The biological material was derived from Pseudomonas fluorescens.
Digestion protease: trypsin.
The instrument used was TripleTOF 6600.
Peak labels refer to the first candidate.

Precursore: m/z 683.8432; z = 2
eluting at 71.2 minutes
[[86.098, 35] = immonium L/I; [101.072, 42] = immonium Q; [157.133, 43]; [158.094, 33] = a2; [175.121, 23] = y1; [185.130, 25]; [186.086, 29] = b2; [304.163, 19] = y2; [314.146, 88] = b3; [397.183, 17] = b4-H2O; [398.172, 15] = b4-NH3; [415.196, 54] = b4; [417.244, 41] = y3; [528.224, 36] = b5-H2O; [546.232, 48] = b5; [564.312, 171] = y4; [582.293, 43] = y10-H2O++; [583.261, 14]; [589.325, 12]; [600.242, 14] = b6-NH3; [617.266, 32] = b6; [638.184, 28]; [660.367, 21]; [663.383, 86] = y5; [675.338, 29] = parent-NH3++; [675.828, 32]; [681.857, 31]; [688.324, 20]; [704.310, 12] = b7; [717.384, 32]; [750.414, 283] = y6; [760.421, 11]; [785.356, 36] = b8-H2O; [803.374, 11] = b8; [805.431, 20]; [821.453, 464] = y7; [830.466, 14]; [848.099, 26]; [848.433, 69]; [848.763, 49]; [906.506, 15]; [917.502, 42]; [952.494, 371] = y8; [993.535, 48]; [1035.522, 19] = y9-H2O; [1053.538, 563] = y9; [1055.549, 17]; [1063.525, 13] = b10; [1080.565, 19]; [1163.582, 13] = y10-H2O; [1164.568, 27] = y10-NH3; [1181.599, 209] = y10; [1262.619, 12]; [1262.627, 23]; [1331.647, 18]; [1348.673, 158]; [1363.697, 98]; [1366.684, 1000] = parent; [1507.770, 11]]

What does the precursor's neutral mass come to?
1365.672 Da, where the mass equals 2 times (m/z − 1.00728).

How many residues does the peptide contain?
It has 12 residues.

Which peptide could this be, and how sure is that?
  NAQTMASVFIER (0.99)

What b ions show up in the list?
b2, b3, b4, b5, b6, b7, b8 and b10.

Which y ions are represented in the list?
y1, y2, y3, y4, y5, y6, y7, y8, y9 and y10.

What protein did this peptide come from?
Serine hydroxymethyltransferase (glyA, C3K2D3), residues 293 to 304.